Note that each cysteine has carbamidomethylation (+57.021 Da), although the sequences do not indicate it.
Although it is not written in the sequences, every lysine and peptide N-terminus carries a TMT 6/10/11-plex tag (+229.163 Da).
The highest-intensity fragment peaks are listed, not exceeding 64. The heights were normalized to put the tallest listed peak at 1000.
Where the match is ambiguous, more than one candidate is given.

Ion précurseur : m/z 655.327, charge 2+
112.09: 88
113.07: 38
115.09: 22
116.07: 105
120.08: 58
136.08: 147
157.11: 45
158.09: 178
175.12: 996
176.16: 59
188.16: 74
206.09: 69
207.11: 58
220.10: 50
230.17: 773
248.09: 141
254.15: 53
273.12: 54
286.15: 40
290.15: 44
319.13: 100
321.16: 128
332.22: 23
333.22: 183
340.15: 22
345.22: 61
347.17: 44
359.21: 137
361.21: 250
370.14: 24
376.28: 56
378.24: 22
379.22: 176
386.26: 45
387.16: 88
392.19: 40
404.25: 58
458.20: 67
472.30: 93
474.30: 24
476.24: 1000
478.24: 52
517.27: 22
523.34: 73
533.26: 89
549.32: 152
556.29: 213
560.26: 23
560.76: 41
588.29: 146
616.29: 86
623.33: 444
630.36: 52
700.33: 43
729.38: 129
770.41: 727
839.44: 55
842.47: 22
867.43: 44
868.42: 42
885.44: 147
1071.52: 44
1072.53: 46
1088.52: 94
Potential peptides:
* MN(deam)GM(ox)LLNDR (99%)
Chemical formula: C50[13C]4H93N14[15N]O18S2; Theoretical neutral mass: 1308.6369 Da; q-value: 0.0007; Order not shown by the fragments: L6-N7
Fragment annotation:
112.09  imm. R-NH3
157.11  y1-H2O+
158.09  y1-NH3+
175.12  y1+
230.17  whole tag
273.12  y2-NH3+
290.15  y2+
333.22  a1+
361.21  b1+
387.16  y3-NH3+
476.24  b2+
517.27  y4+
533.26  b3+
616.29  b4-CH4SO+
623.33  precursor-CH4SO++
630.36  y5+
729.38  b5-CH4SO+
770.41  y7-CH4SO+
842.47  b6-CH4SO+
885.44  y8-CH4SO+

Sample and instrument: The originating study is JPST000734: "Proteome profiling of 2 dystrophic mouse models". Organism(s): Mus musculus. Sample conditions: strain: C57BL/6 background; material: tibialis anterior muscle; health: mixed: healthy and Duchenne muscular dystrophy models; time: 16 weeks of age; multiplexed genotypes: wild type, mdx, mdx52 (3 mice each); fraction: IEF fraction 11. The proteins had been digested by trypsin. Tandem mass spectra were obtained on Q Exactive by means of HCD fragmentation.